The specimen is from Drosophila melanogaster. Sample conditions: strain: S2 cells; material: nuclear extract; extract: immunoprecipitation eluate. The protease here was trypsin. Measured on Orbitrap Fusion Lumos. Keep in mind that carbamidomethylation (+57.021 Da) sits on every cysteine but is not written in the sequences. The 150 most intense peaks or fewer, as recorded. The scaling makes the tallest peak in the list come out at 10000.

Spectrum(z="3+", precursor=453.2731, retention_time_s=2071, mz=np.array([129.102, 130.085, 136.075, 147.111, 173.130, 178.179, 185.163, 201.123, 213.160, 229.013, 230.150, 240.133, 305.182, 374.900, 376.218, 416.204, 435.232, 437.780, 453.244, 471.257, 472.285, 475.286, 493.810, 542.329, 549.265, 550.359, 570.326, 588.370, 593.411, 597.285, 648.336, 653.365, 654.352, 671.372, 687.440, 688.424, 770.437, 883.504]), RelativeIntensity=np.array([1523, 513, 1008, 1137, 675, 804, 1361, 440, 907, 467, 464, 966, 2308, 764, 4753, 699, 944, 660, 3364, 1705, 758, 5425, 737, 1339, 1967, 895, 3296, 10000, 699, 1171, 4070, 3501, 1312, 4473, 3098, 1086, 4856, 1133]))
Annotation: 129.102 -> y_1-H2O; 130.085 -> y_1-NH3; 147.111 -> y_1; 173.130 -> internal-VT-CO; 185.163 -> internal-VL-CO; 201.123 -> internal-VT; 213.160 -> internal-VL; 230.150 -> y_2-H2O; 305.182 -> y_3; 376.218 -> y_4; 471.257 -> b_5; 475.286 -> y_5; 542.329 -> a_6; 570.326 -> b_6; 588.370 -> y_6; 653.365 -> b_7-H2O; 654.352 -> b_7-NH3; 671.372 -> b_7; 687.440 -> y_7; 770.437 -> b_8
Match: KIGGDVTVLVAGTK
Match confidence: almost certain, 99%
Molecular formula: C60H108N16O19; Monoisotopic mass: 1356.7977 Da; Precursor error: -0.1 ppm; Cleavages seen: 8 of 13; Protein: LD07532p (wal, Q7KLW5); Protein positions: 55-68; Species: Drosophila melanogaster; Measured neutral mass: 1356.797 Da